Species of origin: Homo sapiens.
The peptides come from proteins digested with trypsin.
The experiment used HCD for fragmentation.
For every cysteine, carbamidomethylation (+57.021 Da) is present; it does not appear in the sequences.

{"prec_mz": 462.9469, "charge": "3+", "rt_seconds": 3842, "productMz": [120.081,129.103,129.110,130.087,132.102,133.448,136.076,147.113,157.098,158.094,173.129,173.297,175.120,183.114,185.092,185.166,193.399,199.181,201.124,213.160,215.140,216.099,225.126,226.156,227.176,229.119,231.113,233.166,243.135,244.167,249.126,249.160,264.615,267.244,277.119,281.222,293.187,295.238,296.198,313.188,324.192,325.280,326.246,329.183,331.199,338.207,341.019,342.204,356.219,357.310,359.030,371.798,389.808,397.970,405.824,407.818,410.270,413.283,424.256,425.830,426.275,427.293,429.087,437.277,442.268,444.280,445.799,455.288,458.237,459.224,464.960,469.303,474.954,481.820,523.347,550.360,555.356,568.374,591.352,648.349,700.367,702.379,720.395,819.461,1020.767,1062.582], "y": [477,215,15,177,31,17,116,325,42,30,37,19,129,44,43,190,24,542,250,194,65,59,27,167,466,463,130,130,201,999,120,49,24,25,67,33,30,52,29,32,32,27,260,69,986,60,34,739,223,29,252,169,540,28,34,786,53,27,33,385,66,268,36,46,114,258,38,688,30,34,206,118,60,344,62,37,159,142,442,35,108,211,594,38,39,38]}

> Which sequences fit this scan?
IIVELVEFISPK, 99%

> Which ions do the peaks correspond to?
120.081: Imm-F, 129.103: y1-H2O, 130.087: y1-NH3, 147.113: y1, 157.098: y3-H2O++, 173.129: int IS-CO, 183.114: int IS-H2O, 185.092: int SP, 185.166: int IV-CO, 199.181: a2, 201.124: int IS, 213.160: int IV, 215.140: int EL-CO, 225.126: int EL-H2O, 226.156: y2-H2O, 227.176: b2, 229.119: int VE, 243.135: int EL, 244.167: y2, 249.126: int EF-CO, 277.119: int EF, 313.188: y3-H2O, 324.192: int IVE-H2O, 326.246: b3, 331.199: y3, 342.204: int IVE, 426.275: y4-H2O, 427.293: a4, 437.277: b4-H2O, 444.280: y4, 455.288: b4, 550.360: b5-H2O, 568.374: b5, 591.352: y5, 702.379: y6-H2O, 720.395: y6, 819.461: y7